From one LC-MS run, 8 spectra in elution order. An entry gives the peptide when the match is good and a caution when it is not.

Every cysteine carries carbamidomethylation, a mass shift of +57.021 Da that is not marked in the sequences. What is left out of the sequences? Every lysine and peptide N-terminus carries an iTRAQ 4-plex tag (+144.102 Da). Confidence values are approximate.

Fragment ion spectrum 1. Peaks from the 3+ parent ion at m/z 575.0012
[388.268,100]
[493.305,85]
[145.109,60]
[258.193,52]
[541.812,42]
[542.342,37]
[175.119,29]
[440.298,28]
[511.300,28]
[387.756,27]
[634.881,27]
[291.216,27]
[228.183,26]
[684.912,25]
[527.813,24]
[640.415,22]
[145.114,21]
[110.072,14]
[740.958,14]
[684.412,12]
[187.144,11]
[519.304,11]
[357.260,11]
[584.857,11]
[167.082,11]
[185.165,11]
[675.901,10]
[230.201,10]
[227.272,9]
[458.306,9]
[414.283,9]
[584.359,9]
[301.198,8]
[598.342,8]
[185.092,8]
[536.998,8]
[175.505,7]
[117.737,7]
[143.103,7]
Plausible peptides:
#1 LVTIS(+79.97)PNNKPK - 0.99
Modified residues: phosphorylation on S5; Formula: C66[13C]9H132N18[15N]3O22P; Theoretical neutral mass: 1721.9806 Da; Error: +0.7 ppm; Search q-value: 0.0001; Observed mass: 1721.982 Da
Explained peaks:
[388.268,100] y2+
[493.305,85] y6++
[145.109,60] cleaved tag
[258.193,52] b1+
[541.812,42] ?
[542.342,37] prec-H3PO4+++
[175.119,29] ?
[440.298,28] b3-H2O+
[511.300,28] ?
[387.756,27] y4++
[634.881,27] y9-H3PO4++
[291.216,27] y1+
[228.183,26] ?
[684.912,25] ?
[527.813,24] y7-H3PO4++
[640.415,22] b5-H3PO4+
[145.114,21] ?
[110.072,14] ?
[740.958,14] ?
[684.412,12] y10-H3PO4++
[187.144,11] ?
[519.304,11] ?
[357.260,11] b2+
[584.857,11] y8-H3PO4++ iso1
[167.082,11] ?
[185.165,11] ?
[675.901,10] ?
[230.201,10] a1+
[227.272,9] ?
[458.306,9] b3+
[414.283,9] ?
[584.359,9] y8-H3PO4++
[301.198,8] ?
[598.342,8] int(PNNK)
[185.092,8] ?
[536.998,8] ?
[175.505,7] ?
[117.737,7] ?
[143.103,7] ?

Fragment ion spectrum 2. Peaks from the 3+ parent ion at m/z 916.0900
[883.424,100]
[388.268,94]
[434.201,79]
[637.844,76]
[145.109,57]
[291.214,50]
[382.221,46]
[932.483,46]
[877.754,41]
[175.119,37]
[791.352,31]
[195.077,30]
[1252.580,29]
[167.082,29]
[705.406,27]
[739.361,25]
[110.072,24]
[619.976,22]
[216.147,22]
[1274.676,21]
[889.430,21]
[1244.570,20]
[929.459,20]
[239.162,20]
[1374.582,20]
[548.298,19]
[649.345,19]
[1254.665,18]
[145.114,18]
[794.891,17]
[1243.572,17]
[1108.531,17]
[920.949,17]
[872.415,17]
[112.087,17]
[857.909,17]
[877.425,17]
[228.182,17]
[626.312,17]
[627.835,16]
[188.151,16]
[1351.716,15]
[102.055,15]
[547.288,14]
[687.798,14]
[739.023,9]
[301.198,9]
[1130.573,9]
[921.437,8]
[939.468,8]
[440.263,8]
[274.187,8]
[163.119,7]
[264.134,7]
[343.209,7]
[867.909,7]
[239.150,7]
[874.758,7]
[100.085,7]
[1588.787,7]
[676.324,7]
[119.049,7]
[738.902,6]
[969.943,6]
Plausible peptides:
#1 SSDLEDNRS(+79.97)EDSVRPWTCPK - 0.99
Modified residues: phosphorylation on S9; Formula: C105[13C]6H177N32[15N]2O43PS; Theoretical neutral mass: 2745.2309 Da; Error: +6.3 ppm; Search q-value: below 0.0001; Observed mass: 2745.248 Da
Explained peaks:
[883.424,100] prec-H3PO4+++
[388.268,94] y2+
[434.201,79] b3+
[637.844,76] y9++
[145.109,57] cleaved tag
[291.214,50] y1+
[382.221,46] ?
[932.483,46] y6+
[877.754,41] ?
[175.119,37] ?
[791.352,31] b6+
[195.077,30] ?
[1252.580,29] ?
[167.082,29] ?
[705.406,27] ?
[739.361,25] ?
[110.072,24] ?
[619.976,22] ?
[216.147,22] ?
[1274.676,21] y9+
[889.430,21] ?
[1244.570,20] ?
[929.459,20] y14-H3PO4++
[239.162,20] ?
[1374.582,20] b11-H3PO4+
[548.298,19] y3+
[649.345,19] y4+
[1254.665,18] ?
[145.114,18] ?
[794.891,17] ?
[1243.572,17] ?
[1108.531,17] ?
[920.949,17] ?
[872.415,17] ?
[112.087,17] immonium R-NH3
[857.909,17] ?
[877.425,17] ?
[228.182,17] ?
[626.312,17] ?
[627.835,16] ?
[188.151,16] ?
[1351.716,15] ?
[102.055,15] immonium E
[547.288,14] b4+
[687.798,14] b11-H3PO4++
[739.023,9] ?
[301.198,9] ?
[1130.573,9] ?
[921.437,8] y13++
[939.468,8] ?
[440.263,8] int(SVRP)
[274.187,8] y1-NH3+
[163.119,7] ?
[264.134,7] ?
[343.209,7] int(SVR)
[867.909,7] ?
[239.150,7] ?
[874.758,7] ?
[100.085,7] ?
[1588.787,7] ?
[676.324,7] b5+
[119.049,7] ?
[738.902,6] ?
[969.943,6] y14-NH3++

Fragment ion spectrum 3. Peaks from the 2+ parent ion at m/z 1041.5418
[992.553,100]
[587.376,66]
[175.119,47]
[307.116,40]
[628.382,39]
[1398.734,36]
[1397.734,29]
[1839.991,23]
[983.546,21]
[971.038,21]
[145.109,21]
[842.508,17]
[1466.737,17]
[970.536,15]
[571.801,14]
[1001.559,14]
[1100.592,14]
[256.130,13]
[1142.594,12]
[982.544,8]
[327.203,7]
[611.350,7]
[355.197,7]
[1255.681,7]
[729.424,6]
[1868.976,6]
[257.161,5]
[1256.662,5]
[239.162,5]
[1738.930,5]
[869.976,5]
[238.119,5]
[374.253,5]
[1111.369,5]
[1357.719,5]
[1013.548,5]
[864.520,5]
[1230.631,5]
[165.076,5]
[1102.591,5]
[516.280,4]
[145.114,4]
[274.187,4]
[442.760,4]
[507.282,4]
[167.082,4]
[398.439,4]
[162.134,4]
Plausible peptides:
#1 TKS(+79.97)PAEEELTPSAVVR - 0.99
Modified residues: phosphorylation on S3; Formula: C81[13C]6H149N22[15N]2O32P; Theoretical neutral mass: 2081.0649 Da; Error: +2.0 ppm; Observed mass: 2081.069 Da
Explained peaks:
[992.553,100] prec-H3PO4++
[587.376,66] b3-H3PO4+
[175.119,47] y1+
[307.116,40] ?
[628.382,39] y6+
[1398.734,36] y13+ iso1
[1397.734,29] y13+
[1839.991,23] ?
[983.546,21] ?
[971.038,21] ?
[145.109,21] cleaved tag
[842.508,17] y8+
[1466.737,17] y14-H3PO4+
[970.536,15] ?
[571.801,14] b8-H3PO4++
[1001.559,14] ?
[1100.592,14] y10+
[256.130,13] int(PSA)
[1142.594,12] b8-H3PO4+
[982.544,8] ?
[327.203,7] ?
[611.350,7] y6-NH3+
[355.197,7] int(PSAV)
[1255.681,7] b9-H3PO4+
[729.424,6] y7+
[1868.976,6] ?
[257.161,5] y2-NH3+
[1256.662,5] ?
[239.162,5] ?
[1738.930,5] y15-H3PO4+
[869.976,5] y15-H3PO4++
[238.119,5] int(PSA-H2O)
[374.253,5] ?
[1111.369,5] ?
[1357.719,5] ?
[1013.548,5] b7-H3PO4+
[864.520,5] ?
[1230.631,5] ?
[165.076,5] ?
[1102.591,5] ?
[516.280,4] ?
[145.114,4] ?
[274.187,4] y2+
[442.760,4] ?
[507.282,4] ?
[167.082,4] ?
[398.439,4] ?
[162.134,4] ?

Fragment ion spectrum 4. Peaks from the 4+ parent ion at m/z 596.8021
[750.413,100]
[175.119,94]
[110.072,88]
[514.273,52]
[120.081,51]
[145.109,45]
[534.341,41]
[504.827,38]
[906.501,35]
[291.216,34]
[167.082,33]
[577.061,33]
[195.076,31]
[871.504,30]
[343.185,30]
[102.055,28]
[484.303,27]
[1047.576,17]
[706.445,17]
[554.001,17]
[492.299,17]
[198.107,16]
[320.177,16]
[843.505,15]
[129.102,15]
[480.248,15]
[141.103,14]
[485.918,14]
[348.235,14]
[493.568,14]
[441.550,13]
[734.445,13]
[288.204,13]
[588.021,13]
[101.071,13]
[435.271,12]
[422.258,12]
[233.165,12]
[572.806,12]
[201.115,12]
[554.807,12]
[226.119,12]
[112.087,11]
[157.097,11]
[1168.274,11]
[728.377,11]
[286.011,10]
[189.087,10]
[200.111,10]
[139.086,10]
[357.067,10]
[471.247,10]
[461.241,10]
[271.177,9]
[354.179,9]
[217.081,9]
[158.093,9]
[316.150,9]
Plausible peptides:
#1 TRPESSRS(+79.97)PQQGVSEVFLR - 0.45
#2 T(+79.97)RPESSRSPQQGVSEVFLR - 0.30
#3 TRPES(+79.97)SRSPQQGVSEVFLR - 0.10
#4 TRPESS(+79.97)RSPQQGVSEVFLR - 0.10
Observed mass: 2383.179 Da
Explained peaks (top candidate):
[750.413,100] y6+
[175.119,94] y1+
[110.072,88] ?
[514.273,52] b8-H3PO4++
[120.081,51] immonium F
[145.109,45] cleaved tag
[534.341,41] y4+
[504.827,38] ?
[906.501,35] y8+
[291.216,34] ?
[167.082,33] ?
[577.061,33] ?
[195.076,31] ?
[871.504,30] ?
[343.185,30] ?
[102.055,28] immonium E
[484.303,27] ?
[1047.576,17] ?
[706.445,17] ?
[554.001,17] ?
[492.299,17] ?
[198.107,16] ?
[320.177,16] b7+++
[843.505,15] ?
[129.102,15] ?
[480.248,15] ?
[141.103,14] ?
[485.918,14] ?
[348.235,14] ?
[493.568,14] b11+++
[441.550,13] ?
[734.445,13] ?
[288.204,13] y2+
[588.021,13] ?
[101.071,13] immonium Q
[435.271,12] y3+
[422.258,12] ?
[233.165,12] ?
[572.806,12] y10-H2O++
[201.115,12] ?
[554.807,12] ?
[226.119,12] ?
[112.087,11] immonium R-NH3
[157.097,11] ?
[1168.274,11] ?
[728.377,11] ?
[286.011,10] ?
[189.087,10] ?
[200.111,10] ?
[139.086,10] ?
[357.067,10] ?
[471.247,10] b7-NH3++
[461.241,10] ?
[271.177,9] y2-NH3+
[354.179,9] int(PQQ)
[217.081,9] ?
[158.093,9] y1-NH3+
[316.150,9] int(VSE)

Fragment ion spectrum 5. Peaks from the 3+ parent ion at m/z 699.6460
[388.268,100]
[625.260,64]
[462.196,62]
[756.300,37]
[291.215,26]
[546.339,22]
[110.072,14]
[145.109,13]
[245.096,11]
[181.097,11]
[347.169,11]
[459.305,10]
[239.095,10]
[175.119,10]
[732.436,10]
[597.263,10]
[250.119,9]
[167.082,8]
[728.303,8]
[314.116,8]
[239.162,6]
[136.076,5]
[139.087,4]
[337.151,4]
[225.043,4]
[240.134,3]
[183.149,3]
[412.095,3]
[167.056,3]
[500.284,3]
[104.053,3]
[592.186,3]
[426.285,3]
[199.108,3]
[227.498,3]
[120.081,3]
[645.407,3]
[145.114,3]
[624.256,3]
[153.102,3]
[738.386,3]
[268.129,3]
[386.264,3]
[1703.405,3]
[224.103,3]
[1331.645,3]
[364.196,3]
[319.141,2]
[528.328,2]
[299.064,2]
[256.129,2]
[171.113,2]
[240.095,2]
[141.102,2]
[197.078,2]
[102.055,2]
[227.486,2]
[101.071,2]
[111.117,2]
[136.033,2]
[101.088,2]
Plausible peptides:
#1 SDDYMPM(+15.99)S(+79.97)PTSVSAPK - 0.95
Modified residues: oxidation on M7 and phosphorylation on S8; Formula: C80[13C]6H138N19[15N]2O33PS2; Theoretical neutral mass: 2095.9087 Da; Error: +3.6 ppm; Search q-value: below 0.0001; Observed mass: 2095.916 Da
Explained peaks:
[388.268,100] y2+
[625.260,64] b4+
[462.196,62] b3+
[756.300,37] b5+
[291.215,26] y1+
[546.339,22] y4+
[110.072,14] ?
[145.109,13] cleaved tag
[245.096,11] int(PM(+15.99))
[181.097,11] int(PT-H2O)
[347.169,11] b2+
[459.305,10] y3+
[239.095,10] ?
[175.119,10] ?
[732.436,10] y6+
[597.263,10] a4+
[250.119,9] ?
[167.082,8] ?
[728.303,8] a5+
[314.116,8] ?
[239.162,6] ?
[136.076,5] immonium Y
[139.087,4] ?
[337.151,4] ?
[225.043,4] ?
[240.134,3] ?
[183.149,3] ?
[412.095,3] int(PM(+15.99)S(+79.97))
[167.056,3] ?
[500.284,3] y9-H3PO4++
[104.053,3] immonium M
[592.186,3] ?
[426.285,3] ?
[199.108,3] int(PT)
[227.498,3] ?
[120.081,3] ?
[645.407,3] y5+
[145.114,3] ?
[624.256,3] ?
[153.102,3] ?
[738.386,3] ?
[268.129,3] ?
[386.264,3] ?
[1703.405,3] ?
[224.103,3] ?
[1331.645,3] ?
[364.196,3] ?
[319.141,2] ?
[528.328,2] y4-H2O+
[299.064,2] ?
[256.129,2] int(SAP)
[171.113,2] int(PT-CO)
[240.095,2] ?
[141.102,2] ?
[197.078,2] ?
[102.055,2] ?
[227.486,2] ?
[101.071,2] ?
[111.117,2] ?
[136.033,2] ?
[101.088,2] ?

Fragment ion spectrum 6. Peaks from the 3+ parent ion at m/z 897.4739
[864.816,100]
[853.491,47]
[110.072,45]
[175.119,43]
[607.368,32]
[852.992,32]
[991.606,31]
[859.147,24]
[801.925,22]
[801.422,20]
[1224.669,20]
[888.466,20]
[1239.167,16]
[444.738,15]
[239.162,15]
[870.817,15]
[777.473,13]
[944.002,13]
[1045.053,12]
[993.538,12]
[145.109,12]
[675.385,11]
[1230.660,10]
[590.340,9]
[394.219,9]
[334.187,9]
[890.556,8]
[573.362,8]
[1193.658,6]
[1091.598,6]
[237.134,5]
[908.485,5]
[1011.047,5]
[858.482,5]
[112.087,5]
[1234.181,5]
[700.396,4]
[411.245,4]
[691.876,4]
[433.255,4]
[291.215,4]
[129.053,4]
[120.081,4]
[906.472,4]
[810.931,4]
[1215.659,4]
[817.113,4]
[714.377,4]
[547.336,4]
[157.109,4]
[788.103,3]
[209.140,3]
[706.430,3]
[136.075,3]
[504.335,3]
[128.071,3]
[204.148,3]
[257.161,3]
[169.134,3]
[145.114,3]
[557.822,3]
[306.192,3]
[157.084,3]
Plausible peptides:
#1 SKS(+79.97)AEDLLERSDTLAVPVHVR - 0.90
#2 S(+79.97)KSAEDLLERSDTLAVPVHVR - 0.10
Modified residues: phosphorylation on S3; Formula: C107[13C]6H193N32[15N]2O39P; Theoretical neutral mass: 2689.4044 Da; Error: -1.7 ppm; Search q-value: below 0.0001; Observed mass: 2689.400 Da
Explained peaks (top candidate):
[864.816,100] prec-H3PO4+++
[853.491,47] y15++ iso1
[110.072,45] immonium H
[175.119,43] y1+
[607.368,32] y5+
[852.992,32] y15++
[991.606,31] y9+
[859.147,24] ?
[801.925,22] b12-H3PO4++ iso1
[801.422,20] b12-H3PO4++
[1224.669,20] ?
[888.466,20] b6-H3PO4+
[1239.167,16] ?
[444.738,15] b6-H3PO4++
[239.162,15] ?
[870.817,15] ?
[777.473,13] y7+
[944.002,13] b15-H3PO4++
[1045.053,12] y19-H3PO4++
[993.538,12] b16-H3PO4++
[145.109,12] cleaved tag
[675.385,11] y12++
[1230.660,10] ?
[590.340,9] y5-NH3+
[394.219,9] y3-NH3+
[334.187,9] int(PVH)
[890.556,8] y8+
[573.362,8] b3-H3PO4+
[1193.658,6] y11+
[1091.598,6] b18-H3PO4++
[237.134,5] int(VH)
[908.485,5] b14-H3PO4++
[1011.047,5] ?
[858.482,5] ?
[112.087,5] immonium R-NH3
[1234.181,5] ?
[700.396,4] b10-H3PO4++
[411.245,4] y3+
[691.876,4] ?
[433.255,4] int(VPVH)
[291.215,4] ?
[129.053,4] ?
[120.081,4] ?
[906.472,4] ?
[810.931,4] ?
[1215.659,4] ?
[817.113,4] ?
[714.377,4] ?
[547.336,4] ?
[157.109,4] y1-H2O+
[788.103,3] ?
[209.140,3] int(VH-CO)
[706.430,3] y6+
[136.075,3] ?
[504.335,3] b2+
[128.071,3] ?
[204.148,3] a1+
[257.161,3] y2-NH3+
[169.134,3] ?
[145.114,3] ?
[557.822,3] b8-H3PO4++
[306.192,3] ?
[157.084,3] ?

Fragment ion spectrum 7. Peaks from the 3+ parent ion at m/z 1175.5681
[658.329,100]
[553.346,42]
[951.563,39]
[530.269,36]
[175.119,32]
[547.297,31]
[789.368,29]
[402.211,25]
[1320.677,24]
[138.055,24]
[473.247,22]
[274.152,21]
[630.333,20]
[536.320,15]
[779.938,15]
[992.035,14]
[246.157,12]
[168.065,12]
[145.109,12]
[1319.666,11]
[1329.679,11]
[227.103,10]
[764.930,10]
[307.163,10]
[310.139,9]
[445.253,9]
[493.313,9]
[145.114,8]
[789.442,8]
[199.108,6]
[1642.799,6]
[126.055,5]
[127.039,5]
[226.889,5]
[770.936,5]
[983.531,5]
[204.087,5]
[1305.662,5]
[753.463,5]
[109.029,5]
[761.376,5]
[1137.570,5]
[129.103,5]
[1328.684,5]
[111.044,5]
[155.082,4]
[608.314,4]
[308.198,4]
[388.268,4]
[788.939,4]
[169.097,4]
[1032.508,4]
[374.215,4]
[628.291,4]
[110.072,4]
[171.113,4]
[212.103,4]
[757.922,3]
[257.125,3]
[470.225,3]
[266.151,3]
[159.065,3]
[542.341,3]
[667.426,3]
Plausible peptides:
#1 EQAGQMPETAAGEPTPEPPRTSS(+79.97)PTSLPPLAR - 0.75
#2 EQAGQMPETAAGEPTPEPPRTS(+79.97)SPTSLPPLAR - 0.05
#3 another sequence or form - 0.20
Observed mass: 3523.682 Da
Explained peaks (top candidate):
[658.329,100] b5+
[553.346,42] y5+
[951.563,39] y9+
[530.269,36] b4+
[175.119,32] y1+
[547.297,31] ?
[789.368,29] b6+
[402.211,25] b2+
[1320.677,24] ?
[138.055,24] ?
[473.247,22] b3+
[274.152,21] b1+
[630.333,20] a5+
[536.320,15] y5-NH3+
[779.938,15] y15-H3PO4++
[992.035,14] y19-H3PO4++
[246.157,12] y2+
[168.065,12] ?
[145.109,12] cleaved tag
[1319.666,11] ?
[1329.679,11] ?
[227.103,10] int(PE)
[764.930,10] ?
[307.163,10] ?
[310.139,9] ?
[445.253,9] a3+
[493.313,9] ?
[145.114,8] ?
[789.442,8] ?
[199.108,6] int(PT)
[1642.799,6] ?
[126.055,5] ?
[127.039,5] ?
[226.889,5] ?
[770.936,5] ?
[983.531,5] ?
[204.087,5] ?
[1305.662,5] ?
[753.463,5] y7+
[109.029,5] ?
[761.376,5] a6+
[1137.570,5] ?
[129.103,5] ?
[1328.684,5] ?
[111.044,5] ?
[155.082,4] ?
[608.314,4] ?
[308.198,4] int(LPP)
[388.268,4] ?
[788.939,4] ?
[169.097,4] ?
[1032.508,4] y19-NH3++
[374.215,4] a2+
[628.291,4] ?
[110.072,4] ?
[171.113,4] int(PT-CO)
[212.103,4] ?
[757.922,3] ?
[257.125,3] int(QAG)
[470.225,3] int(PETAA)
[266.151,3] ?
[159.065,3] ?
[542.341,3] ?
[667.426,3] ?

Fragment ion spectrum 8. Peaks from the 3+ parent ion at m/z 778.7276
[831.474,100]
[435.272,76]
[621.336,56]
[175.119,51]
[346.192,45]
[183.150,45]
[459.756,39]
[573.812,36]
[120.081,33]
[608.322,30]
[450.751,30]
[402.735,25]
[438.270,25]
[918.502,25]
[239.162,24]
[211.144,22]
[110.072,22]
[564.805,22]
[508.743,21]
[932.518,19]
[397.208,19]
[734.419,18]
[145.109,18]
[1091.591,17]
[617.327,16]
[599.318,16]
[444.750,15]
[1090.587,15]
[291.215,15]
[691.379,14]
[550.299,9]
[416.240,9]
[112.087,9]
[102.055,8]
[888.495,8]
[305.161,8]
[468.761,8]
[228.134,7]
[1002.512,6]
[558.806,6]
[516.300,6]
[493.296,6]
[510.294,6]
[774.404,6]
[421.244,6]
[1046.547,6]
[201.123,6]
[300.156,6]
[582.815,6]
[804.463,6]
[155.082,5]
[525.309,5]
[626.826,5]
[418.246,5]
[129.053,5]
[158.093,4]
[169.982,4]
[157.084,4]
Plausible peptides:
#1 HRPSS(+79.97)LNLDSATPIADLFR - 0.85
#2 HRPS(+79.97)SLNLDSATPIADLFR - 0.10
Modified residues: phosphorylation on S5; Formula: C96[13C]3H161N29[15N]O33P; Theoretical neutral mass: 2333.1651 Da; Error: -1.8 ppm; Observed mass: 2333.161 Da
Explained peaks (top candidate):
[831.474,100] y7+
[435.272,76] y3+
[621.336,56] y5+
[175.119,51] y1+
[346.192,45] b5-H3PO4++
[183.150,45] int(PI-CO)
[459.756,39] b7-H3PO4++
[573.812,36] b9-H3PO4++
[120.081,33] immonium F
[608.322,30] ?
[450.751,30] ?
[402.735,25] b6-H3PO4++
[438.270,25] b2+
[918.502,25] b7-H3PO4+
[239.162,24] ?
[211.144,22] int(PI)
[110.072,22] immonium H
[564.805,22] ?
[508.743,21] b7++
[932.518,19] y8+
[397.208,19] int(PIAD)
[734.419,18] y6+
[145.109,18] cleaved tag
[1091.591,17] y10+ iso1
[617.327,16] b10-H3PO4++
[599.318,16] ?
[444.750,15] ?
[1090.587,15] y10+
[291.215,15] ?
[691.379,14] b5-H3PO4+
[550.299,9] y4+
[416.240,9] y7++
[112.087,9] immonium R-NH3
[102.055,8] ?
[888.495,8] ?
[305.161,8] y2-NH3+
[468.761,8] ?
[228.134,7] int(LN)
[1002.512,6] ?
[558.806,6] ?
[516.300,6] b8-H3PO4++
[493.296,6] ?
[510.294,6] int(PIADL)
[774.404,6] ?
[421.244,6] b2-NH3+
[1046.547,6] ?
[201.123,6] ?
[300.156,6] int(IAD)
[582.815,6] ?
[804.463,6] b6-H3PO4+
[155.082,5] ?
[525.309,5] ?
[626.826,5] ?
[418.246,5] y3-NH3+
[129.053,5] ?
[158.093,4] y1-NH3+
[169.982,4] ?
[157.084,4] ?

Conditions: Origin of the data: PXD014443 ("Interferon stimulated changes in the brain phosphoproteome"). The sample derives from Mus musculus. Sample details: material: primary astrocytes; extract: singly phosphorylated peptides; fraction: 2. Digestion: trypsin. What were the spectra measured on? Q Exactive.